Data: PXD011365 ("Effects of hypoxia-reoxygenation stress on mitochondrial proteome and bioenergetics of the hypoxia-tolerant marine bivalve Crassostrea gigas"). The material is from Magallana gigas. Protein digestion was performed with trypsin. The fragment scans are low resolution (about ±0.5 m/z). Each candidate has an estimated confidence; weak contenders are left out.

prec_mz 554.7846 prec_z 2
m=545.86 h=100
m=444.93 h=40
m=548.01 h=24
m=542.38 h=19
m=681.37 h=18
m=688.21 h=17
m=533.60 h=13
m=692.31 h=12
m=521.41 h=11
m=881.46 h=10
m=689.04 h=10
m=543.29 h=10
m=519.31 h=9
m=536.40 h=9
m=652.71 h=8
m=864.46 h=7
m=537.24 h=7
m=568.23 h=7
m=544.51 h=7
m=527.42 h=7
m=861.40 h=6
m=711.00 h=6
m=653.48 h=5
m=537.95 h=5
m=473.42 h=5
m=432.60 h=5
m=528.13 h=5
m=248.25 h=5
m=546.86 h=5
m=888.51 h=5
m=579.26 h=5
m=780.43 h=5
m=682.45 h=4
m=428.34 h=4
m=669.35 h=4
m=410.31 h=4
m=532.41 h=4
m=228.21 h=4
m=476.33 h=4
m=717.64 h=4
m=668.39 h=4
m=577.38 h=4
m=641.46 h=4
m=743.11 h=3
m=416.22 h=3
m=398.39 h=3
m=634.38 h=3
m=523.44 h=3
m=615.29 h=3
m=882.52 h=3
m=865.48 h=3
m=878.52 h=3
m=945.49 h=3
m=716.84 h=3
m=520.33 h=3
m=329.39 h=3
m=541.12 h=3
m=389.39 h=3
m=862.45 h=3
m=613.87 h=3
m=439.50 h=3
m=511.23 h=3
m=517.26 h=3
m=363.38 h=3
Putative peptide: LNTVIDYDR, leaning, 80%; INTVLDYDR, doubtful, 10%
Neutral mass: 1107.555 Da
What each peak is for the leading candidate: 568.23 is y4, 681.37 is y5, 780.43 is y6, 881.46 is y7, 228.21 is b2, 428.34 is b4, 864.46 is y7-17, 410.31 is b4-18, 523.44 is b5-18, 545.86 is p-18^2, 682.45 is y5 iso1, 865.48 is y7-17 iso1, 882.52 is y7 iso1